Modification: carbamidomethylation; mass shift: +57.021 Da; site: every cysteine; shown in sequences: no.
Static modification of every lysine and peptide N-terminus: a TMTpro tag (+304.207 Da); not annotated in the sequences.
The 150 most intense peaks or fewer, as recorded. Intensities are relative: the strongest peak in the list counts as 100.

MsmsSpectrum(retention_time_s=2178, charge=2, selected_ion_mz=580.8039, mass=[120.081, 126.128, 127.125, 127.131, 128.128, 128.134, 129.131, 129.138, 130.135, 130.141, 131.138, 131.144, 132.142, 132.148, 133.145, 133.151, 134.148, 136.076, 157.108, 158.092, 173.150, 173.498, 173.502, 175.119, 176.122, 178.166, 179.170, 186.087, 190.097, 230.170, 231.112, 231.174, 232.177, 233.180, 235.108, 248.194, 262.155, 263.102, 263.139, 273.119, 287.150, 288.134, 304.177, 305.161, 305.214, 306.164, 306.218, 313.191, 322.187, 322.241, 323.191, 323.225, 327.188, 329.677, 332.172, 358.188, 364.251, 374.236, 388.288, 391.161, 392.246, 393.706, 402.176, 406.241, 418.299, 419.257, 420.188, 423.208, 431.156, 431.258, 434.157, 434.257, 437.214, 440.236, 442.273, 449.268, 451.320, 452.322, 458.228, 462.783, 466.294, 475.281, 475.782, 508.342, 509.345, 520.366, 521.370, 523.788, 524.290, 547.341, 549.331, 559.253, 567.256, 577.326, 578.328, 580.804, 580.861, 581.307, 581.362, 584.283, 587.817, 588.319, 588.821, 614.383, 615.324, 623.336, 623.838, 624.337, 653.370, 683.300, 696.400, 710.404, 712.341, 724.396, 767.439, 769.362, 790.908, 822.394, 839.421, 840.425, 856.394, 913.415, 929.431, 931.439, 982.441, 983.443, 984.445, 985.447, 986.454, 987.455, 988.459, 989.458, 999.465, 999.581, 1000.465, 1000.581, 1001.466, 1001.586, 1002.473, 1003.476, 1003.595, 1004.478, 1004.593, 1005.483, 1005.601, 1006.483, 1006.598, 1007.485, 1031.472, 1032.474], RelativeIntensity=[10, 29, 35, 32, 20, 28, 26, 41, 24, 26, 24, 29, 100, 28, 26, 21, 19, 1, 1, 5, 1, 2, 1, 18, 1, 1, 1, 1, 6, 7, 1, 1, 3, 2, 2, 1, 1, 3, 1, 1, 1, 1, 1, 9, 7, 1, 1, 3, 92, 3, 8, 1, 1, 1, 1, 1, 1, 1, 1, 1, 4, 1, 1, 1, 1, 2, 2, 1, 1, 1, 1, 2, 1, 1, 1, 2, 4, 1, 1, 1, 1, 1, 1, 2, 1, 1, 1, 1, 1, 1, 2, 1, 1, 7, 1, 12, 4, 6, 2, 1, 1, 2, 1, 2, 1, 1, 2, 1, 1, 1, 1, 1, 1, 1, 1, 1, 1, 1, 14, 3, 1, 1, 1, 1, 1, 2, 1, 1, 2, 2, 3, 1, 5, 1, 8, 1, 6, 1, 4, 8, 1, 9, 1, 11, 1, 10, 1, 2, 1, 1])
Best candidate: SGQFDFR
Posterior probability: 98%
Modified residues: only the fixed ones | Elemental formula: C46[13C]7H78N12[15N]2O15 | Explained intensity: 81% | Bond coverage: 6 of 6 | Taxon: Rattus norvegicus | Precursor neutral mass: 1159.593 Da | Order not fixed by the main ion series: none
Fragment ions: 120.081 [immonium F], 126.128 [tag reporter], 127.125 [tag reporter], 127.131 [tag reporter], 128.128 [tag reporter], 128.134 [tag reporter], 129.131 [tag reporter], 129.138 [tag reporter], 130.135 [tag reporter], 130.141 [tag reporter], 131.138 [tag reporter], 131.144 [tag reporter], 132.142 [tag reporter], 132.148 [tag reporter], 133.145 [tag reporter], 133.151 [tag reporter], 134.148 [tag reporter], 157.108 [y1-H2O], 158.092 [y1-NH3], 175.119 [y1], 176.122 [y1 iso1], 186.087 [int(GQ)], 235.108 [int(FD-CO)], 263.102 [int(FD)], 304.177 [y2-H2O], 305.161 [y2-NH3], 305.214 [tag ion], 306.164 [y2-NH3 iso1], 306.218 [tag ion iso1], 322.187 [y2], 323.191 [y2 iso1], 364.251 [a1], 391.161 [int(QFD)], 392.246 [b1], 420.188 [y3-NH3], 431.258 [b2-H2O], 437.214 [y3], 449.268 [b2], 549.331 [a3], 567.256 [y4-NH3], 577.326 [b3], 578.328 [b3 iso1], 580.804 [p²⁺], 581.307 [p²⁺ iso1], 584.283 [y4], 696.400 [a4], 712.341 [y5], 724.396 [b4], 769.362 [y6], 822.394 [b5-NH3], 839.421 [b5], 840.425 [b5 iso1]

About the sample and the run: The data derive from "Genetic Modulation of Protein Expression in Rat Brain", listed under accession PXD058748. In terms of species, the sample is from Rattus norvegicus. Recorded for this sample: material: whole brain. Cleavage enzyme: trypsin. Instrument: Orbitrap Fusion (fragmentation by HCD).